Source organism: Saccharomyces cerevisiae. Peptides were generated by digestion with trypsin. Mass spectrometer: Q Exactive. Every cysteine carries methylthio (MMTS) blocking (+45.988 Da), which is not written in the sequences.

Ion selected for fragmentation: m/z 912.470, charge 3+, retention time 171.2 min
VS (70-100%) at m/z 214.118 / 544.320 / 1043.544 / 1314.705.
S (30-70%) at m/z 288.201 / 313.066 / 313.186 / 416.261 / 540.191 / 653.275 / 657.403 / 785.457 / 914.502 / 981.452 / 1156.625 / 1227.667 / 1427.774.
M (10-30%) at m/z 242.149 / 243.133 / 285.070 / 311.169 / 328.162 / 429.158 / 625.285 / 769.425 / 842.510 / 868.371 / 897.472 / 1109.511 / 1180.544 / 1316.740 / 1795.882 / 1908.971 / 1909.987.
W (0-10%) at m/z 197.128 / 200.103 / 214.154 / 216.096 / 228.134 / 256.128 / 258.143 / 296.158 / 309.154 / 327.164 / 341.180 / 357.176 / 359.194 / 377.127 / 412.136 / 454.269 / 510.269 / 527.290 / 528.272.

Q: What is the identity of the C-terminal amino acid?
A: R = arginine.

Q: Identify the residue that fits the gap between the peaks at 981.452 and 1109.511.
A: The gap is 128.059, which matches glutamine (Q), residue mass 128.059.

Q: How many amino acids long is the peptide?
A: Residues: 23.

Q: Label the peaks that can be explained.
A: y2 288.201, y3 416.261, y4 544.320, y5 657.403, y6 785.457, y7 914.502, y8 1043.544, y9 1156.625, y10 1227.667, y11 1314.705, y12 1427.774, b2 313.066, b3 412.136, b4 540.191, b5 653.275, b7 868.371, b8 981.452, b9 1109.511, b10 1180.544, y4-NH3 527.290, y7-NH3 897.472, y13-H2O++ 769.425, a2 285.070, a5 625.285, QA internal 200.103, QL-CO internal 214.154, SQ internal 216.096, VQ internal 228.134, QL internal 242.149, LE internal 243.133, IQA internal 313.186, QAQ internal 328.162, CVQ internal 377.127

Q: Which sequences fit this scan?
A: YCVQLSQIQAQISALEEQLQQIR [high, 99%]

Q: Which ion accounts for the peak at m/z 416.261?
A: Peak at m/z 416.261, assigned y3: the last 3 residues (QIR), charge 1+.

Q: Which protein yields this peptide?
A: Keratin, type I cytoskeletal 10 (KRT10, P13645, Homo sapiens), residues 400 to 422.

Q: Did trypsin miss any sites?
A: No.